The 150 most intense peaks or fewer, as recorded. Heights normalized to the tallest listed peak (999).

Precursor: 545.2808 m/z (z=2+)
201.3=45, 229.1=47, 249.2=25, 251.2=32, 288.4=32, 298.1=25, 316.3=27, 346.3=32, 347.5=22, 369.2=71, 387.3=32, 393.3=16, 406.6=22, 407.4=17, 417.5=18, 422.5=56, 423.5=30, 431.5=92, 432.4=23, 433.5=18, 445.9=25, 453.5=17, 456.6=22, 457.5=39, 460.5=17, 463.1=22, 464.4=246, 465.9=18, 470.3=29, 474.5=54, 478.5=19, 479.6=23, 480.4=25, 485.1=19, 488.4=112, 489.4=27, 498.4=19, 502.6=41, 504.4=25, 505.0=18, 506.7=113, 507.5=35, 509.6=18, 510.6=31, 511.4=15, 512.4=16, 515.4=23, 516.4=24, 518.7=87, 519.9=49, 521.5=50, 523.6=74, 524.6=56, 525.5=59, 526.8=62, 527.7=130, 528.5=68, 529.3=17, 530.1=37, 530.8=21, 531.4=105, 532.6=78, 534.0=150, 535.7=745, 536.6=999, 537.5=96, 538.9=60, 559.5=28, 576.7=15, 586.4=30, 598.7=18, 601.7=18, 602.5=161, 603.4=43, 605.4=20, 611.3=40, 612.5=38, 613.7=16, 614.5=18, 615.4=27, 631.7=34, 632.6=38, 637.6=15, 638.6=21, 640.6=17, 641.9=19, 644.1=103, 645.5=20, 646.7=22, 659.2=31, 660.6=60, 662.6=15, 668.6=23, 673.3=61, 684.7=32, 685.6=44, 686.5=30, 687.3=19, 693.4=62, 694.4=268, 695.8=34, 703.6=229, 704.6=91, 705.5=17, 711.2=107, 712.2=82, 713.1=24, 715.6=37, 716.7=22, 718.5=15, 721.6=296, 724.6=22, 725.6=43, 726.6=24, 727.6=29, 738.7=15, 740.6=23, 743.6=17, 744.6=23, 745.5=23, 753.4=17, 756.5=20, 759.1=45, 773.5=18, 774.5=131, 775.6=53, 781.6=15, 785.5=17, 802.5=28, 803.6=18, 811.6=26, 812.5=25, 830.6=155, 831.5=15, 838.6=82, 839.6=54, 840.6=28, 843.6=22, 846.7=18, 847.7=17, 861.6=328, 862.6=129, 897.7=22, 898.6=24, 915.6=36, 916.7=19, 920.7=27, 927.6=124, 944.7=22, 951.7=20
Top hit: DLSATANELR
Certainty: 0.99
Precursor error: +0.8 ppm; Explained intensity: 32%; Bond coverage: 7 of 9; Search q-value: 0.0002; Order taken from the database: D1-L2, N7-E8
Interpreted peaks: a2 = 201.3 | b3 = 316.3 | b4 = 387.3 | y8^2 = 431.5 | b5 = 488.4 | b5 M+1 = 489.4 | y4 = 531.4 | parent-H2O^2 = 536.6 | b6 = 559.5 | y5 = 602.5 | y5 M+1 = 603.4 | y6 = 703.6 | y6 M+1 = 704.6 | y7 = 774.5 | y7 M+1 = 775.6 | b8 = 802.5 | b8 M+1 = 803.6 | y8-H2O = 843.6 | y8 = 861.6 | y8 M+1 = 862.6 | b9-H2O = 897.7 | b9-NH3 = 898.6 | b9 = 915.6 | b9 M+1 = 916.7

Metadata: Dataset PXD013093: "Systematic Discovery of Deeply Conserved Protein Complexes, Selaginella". In terms of species, the sample is from Selaginella moellendorffii. Recorded for this sample: run type: fraction series; material: green tissue; extract: native protein extract, size exclusion chromatography; fraction: SEC fraction 05. Proteins were cut into peptides with trypsin. Source instrument: Orbitrap Fusion Lumos. Fragments were measured at unit resolution, so match them within 0.5 m/z.